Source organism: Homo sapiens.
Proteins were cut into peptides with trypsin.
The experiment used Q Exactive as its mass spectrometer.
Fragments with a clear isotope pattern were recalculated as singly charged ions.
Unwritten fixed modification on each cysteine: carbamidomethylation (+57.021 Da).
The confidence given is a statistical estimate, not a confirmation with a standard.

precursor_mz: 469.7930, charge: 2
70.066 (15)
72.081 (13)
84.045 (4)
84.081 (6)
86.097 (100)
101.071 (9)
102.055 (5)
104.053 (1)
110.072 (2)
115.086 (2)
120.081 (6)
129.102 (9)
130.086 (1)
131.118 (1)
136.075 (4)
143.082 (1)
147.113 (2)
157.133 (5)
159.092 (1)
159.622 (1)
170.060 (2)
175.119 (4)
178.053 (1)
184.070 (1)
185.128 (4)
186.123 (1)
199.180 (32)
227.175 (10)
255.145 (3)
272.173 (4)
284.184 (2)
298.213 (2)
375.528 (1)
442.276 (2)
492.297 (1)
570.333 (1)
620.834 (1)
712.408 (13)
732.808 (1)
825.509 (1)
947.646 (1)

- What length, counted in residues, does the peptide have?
  It has 9 residues.

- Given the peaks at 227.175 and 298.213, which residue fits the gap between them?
  gap=71.038; residue=alanine (A); residue mass=71.037

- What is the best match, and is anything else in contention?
  IIAAQGLPR (prob. 99%)

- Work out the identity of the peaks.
  70.066 (P immonium); 84.045 (Q-NH3 immonium); 86.097 (L/I immonium); 101.071 (Q immonium); 115.086 (internal-AA-CO); 143.082 (internal-AA); 157.133 (internal-IA-CO); 175.119 (y1); 185.128 (internal-IA); 199.180 (a2); 227.175 (b2); 255.145 (y2-NH3); 272.173 (y2); 298.213 (b3); 442.276 (y4); 570.333 (y5); 712.408 (y7)